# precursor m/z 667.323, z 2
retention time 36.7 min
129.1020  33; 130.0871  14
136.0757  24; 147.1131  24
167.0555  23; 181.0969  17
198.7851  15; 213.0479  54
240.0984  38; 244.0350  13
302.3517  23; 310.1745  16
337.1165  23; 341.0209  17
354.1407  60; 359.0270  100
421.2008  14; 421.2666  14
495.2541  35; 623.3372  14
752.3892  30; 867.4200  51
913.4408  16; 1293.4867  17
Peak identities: y1 = 147.1131, y2 = 310.1745, y4 = 495.2541, y6 = 752.3892, y7 = 867.4200, b2 = 240.0984, b3 = 354.1407, y1-H2O = 129.1020, y1-NH3 = 130.0871, y3-NH3 = 421.2008, b3-NH3 = 337.1165, immonium Y = 136.0757
Potential peptides: {"[-17.0265]-QQNLDEKGQYK": 0.99}
PTMs: cyclisation to pyroglutamate on the N-terminus; Elemental formula: C57H88N16O21; Theoretical neutral mass: 1332.6310 Da; Explained intensity: 53%; Bond coverage: 7 of 10; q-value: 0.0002; Protein: Protein TED1 (TED1, P40533); Position in protein: 169-179; Taxon: Saccharomyces cerevisiae; Observed mass: 1332.631 Da; Order taken from the database: Q1-Q2, E6-K7, G8-Q9

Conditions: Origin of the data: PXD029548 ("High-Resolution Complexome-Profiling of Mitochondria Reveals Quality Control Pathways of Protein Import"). Organism(s): Saccharomyces cerevisiae. The sample: material: isolated mitochondria; extract: digitonin-solubilised protein complexes, blue native gel slice; fraction: gel slice 113. The protease here was trypsin. The spectra were recorded on Orbitrap Exploris 480.